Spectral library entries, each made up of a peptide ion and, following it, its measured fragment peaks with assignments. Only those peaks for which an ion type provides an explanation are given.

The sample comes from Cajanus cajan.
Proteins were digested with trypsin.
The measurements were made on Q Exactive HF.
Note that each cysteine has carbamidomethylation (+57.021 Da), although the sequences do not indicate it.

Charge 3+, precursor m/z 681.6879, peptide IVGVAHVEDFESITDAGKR
175.119 [34] [y1]  185.165 [69] [a2]  209.103 [14] [internal-AH]  213.159 [23] [b2]  237.135 [11] [internal-HV]  270.180 [13] [b3]  308.171 [13] [internal-VAH]  360.234 [13] [y3]
365.193 [16] [internal-GVAH]  431.272 [85] [y4]  546.298 [33] [y5]  647.346 [100] [y6]  760.429 [25] [y7]  837.904 [13] [y15 2+]  847.462 [65] [y8]  915.949 [23] [y17 2+]
920.483 [22] [b9]  976.504 [22] [y9]  1067.543 [14] [b10]  1123.569 [24] [y10]  1196.587 [12] [b11]  1238.595 [18] [y11]  1265.616 [19] [b12-H2O]  1367.640 [37] [y12]
1466.707 [21] [y13]
Certainty: 0.99

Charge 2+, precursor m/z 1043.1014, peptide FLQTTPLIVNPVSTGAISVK
147.113 [7] [y1]  183.149 [7] [internal-PL-CO]  211.144 [27] [internal-PL]  212.103 [30] [internal-NP]  230.114 [17] [internal-QT]  233.164 [37] [a2]  242.150 [8] [internal-LQ]  261.159 [22] [b2]
311.172 [7] [internal-VNP]  312.193 [6] [internal-TPL]  324.228 [19] [internal-PLI]  333.214 [7] [y3]  389.217 [20] [b3]  446.299 [6] [y4]  472.254 [8] [b4-H2O]  537.340 [7] [internal-PLIVN]
573.303 [11] [b5-H2O]  574.355 [9] [y6]  762.435 [26] [y8]  958.555 [62] [y10]  1072.602 [50] [y11]  1171.668 [52] [y12]  1284.742 [8] [y13]  1477.866 [7] [y15-NH3]
1494.884 [100] [y15]  1696.984 [6] [y17]
Certainty: 0.99

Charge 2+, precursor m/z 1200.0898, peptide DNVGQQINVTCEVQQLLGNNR
175.119 [7] [y1]  186.088 [12] [internal-GQ]  230.077 [32] [b2]  257.125 [5] [internal-QQ]  272.134 [5] [y2-NH3]  285.156 [6] [internal-VGQ]  289.162 [6] [y2]  314.146 [14] [internal-GQQ]
329.145 [20] [b3]  369.141 [5] [b4-NH3]  386.168 [5] [b4]  427.229 [5] [internal-GQQI]  443.196 [4] [y4-NH3]  460.226 [69] [y4]  497.200 [6] [b5-NH3]  514.225 [16] [b5]
573.311 [53] [y5]  625.260 [13] [b6-NH3]  642.284 [24] [b6]  686.394 [32] [y6]  738.344 [8] [b7-NH3]  797.432 [5] [y7-NH3]  814.453 [13] [y7]  925.493 [4] [y8-NH3]
942.510 [38] [y8]  968.480 [7] [b9]  1041.583 [22] [y9]  1170.621 [13] [y10]  1330.653 [32] [y11]  1431.699 [100] [y12]  1530.772 [28] [y13]  1627.779 [12] [y14-NH3]
1644.814 [92] [y14]  1757.895 [28] [y15]  1885.955 [7] [y16]
Certainty: 0.99